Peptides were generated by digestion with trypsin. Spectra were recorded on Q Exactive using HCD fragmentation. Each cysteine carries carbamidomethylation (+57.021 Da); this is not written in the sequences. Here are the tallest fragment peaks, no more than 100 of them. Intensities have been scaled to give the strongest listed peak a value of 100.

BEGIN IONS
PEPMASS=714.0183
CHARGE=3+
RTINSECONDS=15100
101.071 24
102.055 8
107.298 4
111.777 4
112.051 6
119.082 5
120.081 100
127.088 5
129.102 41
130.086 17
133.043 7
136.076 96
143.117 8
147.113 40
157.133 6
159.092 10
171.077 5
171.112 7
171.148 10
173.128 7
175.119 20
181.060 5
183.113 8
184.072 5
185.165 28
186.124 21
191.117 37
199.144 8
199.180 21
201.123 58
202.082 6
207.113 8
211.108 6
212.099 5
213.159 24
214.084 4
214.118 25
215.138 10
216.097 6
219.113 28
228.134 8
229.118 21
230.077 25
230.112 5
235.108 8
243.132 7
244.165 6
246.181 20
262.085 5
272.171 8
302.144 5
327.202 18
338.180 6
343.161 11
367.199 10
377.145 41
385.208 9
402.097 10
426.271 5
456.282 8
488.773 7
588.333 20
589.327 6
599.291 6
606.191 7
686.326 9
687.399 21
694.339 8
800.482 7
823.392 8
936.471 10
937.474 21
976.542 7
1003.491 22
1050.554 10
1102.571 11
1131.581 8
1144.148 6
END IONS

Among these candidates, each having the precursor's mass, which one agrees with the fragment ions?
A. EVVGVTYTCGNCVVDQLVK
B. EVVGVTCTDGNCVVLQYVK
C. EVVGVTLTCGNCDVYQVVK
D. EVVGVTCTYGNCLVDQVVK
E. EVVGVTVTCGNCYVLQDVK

The answer is D, EVVGVTCTYGNCLVDQVVK. The number of matched b and y ions is 7 for A, 4 for B, 5 for C, 9 for D and 4 for E.

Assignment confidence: secure, 99%
Peak labels:
147.113  y1
246.181  y2
173.128  y3(2+)
588.333  y5
687.399  y6
800.482  y7
1131.581  y10
229.118  b2
385.208  b4
129.102  y1-H2O
130.086  y1-NH3
456.282  y4-NH3
211.108  b2-H2O
367.199  b4-H2O
102.055  a1
201.123  a2
327.202  int. QVV
343.161  int. VDQ
101.071  Imm-Q
133.043  Imm-C(cam)
136.076  Imm-Y